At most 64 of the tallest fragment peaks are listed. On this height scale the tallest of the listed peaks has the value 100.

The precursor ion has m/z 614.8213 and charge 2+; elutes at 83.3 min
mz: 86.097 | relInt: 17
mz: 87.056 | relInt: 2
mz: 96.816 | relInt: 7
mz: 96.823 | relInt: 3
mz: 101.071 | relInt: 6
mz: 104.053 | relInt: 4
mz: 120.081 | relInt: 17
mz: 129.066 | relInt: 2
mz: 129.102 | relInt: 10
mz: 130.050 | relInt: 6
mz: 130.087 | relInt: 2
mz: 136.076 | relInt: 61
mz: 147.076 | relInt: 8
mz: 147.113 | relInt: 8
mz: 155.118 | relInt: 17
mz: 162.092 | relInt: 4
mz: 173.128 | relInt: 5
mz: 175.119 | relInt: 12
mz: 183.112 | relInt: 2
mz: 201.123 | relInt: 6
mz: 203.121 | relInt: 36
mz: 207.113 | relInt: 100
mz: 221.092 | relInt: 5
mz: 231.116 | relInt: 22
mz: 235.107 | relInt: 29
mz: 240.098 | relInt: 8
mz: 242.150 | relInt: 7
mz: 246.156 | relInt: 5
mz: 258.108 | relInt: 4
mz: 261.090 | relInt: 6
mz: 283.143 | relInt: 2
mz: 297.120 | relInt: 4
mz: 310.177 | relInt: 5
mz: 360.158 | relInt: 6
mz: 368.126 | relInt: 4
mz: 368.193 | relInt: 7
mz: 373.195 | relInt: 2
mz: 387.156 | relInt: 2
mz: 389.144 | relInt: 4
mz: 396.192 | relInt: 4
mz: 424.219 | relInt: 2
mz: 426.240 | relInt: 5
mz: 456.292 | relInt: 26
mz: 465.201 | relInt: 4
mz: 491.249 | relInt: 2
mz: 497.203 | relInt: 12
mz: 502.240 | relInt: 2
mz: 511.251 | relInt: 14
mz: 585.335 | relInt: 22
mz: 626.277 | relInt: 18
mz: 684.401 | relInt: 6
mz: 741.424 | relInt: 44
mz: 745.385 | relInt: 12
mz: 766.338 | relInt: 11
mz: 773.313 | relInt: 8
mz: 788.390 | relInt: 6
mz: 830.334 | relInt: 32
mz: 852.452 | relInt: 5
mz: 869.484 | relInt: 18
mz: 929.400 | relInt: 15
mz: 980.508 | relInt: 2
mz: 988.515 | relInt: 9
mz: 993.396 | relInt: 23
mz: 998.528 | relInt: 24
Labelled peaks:
86.097: immonium L/I
101.071: immonium Q
104.053: immonium M
175.119: y1
203.121: a2
231.116: b2
246.156: y2
360.158: b3
426.240: y8-H2O(2+)
456.292: y4
491.249: y9-NH3(2+)
585.335: y5
684.401: y6
741.424: y7
852.452: y8-NH3
869.484: y8
980.508: y9-H2O
998.528: y9
Assignment: VMEQGVEPIAR
Reliability: secure, 99%
Modifications: none; Elemental formula: C52H89N15O17S; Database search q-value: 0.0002; Measured neutral mass: 1227.628 Da; Residues the ladder does not order: V1-M2, P8-I9

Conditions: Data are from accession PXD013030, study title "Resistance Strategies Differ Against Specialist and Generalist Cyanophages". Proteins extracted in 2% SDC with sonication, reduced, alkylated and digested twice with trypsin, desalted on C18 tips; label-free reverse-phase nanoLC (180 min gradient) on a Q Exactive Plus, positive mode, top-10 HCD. Sample conditions: organism: Synechococcus; treatment: uninfected. Peptides were generated by digestion with trypsin. Tandem mass spectra were obtained by HCD.